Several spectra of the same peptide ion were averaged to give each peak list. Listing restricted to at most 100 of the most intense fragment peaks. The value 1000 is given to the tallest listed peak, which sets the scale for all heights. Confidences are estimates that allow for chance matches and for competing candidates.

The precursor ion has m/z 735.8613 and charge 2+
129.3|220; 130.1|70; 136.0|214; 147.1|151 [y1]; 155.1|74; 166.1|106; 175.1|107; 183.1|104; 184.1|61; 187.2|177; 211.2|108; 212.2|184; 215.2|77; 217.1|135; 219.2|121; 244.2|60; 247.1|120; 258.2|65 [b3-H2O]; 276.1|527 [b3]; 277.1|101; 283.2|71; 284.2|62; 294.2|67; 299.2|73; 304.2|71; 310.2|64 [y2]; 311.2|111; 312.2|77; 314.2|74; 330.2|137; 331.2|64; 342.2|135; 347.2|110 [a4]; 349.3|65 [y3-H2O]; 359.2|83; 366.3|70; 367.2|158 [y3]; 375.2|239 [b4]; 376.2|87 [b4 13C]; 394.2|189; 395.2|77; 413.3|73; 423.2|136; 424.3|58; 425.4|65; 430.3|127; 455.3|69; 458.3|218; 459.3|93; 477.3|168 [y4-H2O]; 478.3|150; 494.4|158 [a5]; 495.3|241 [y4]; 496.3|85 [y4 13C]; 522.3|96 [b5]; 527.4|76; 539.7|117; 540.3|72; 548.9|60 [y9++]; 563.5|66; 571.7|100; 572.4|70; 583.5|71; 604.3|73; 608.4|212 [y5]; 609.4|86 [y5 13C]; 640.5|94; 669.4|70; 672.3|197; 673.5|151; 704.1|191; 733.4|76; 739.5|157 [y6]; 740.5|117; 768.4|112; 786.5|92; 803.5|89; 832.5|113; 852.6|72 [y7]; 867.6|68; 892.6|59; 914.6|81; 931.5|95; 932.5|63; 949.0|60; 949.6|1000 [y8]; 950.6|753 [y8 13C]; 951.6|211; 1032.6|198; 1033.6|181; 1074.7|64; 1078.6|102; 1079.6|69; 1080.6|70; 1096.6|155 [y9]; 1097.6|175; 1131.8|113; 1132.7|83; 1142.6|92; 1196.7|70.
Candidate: GAM(ox)VM(ox)PLMIQGYK
Confidence: 99%
PTMs: oxidation on M3 and oxidation on M5 | Formula: C64H107N15O18S3 | Calculated mass: 1469.7081 Da | Intensity explained: 36% | Order not fixed by the main ion series: G1-M3

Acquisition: Source organism: Zea mays. Fragmentation type: HCD. Fragments were measured at unit resolution, so match them within 0.5 m/z.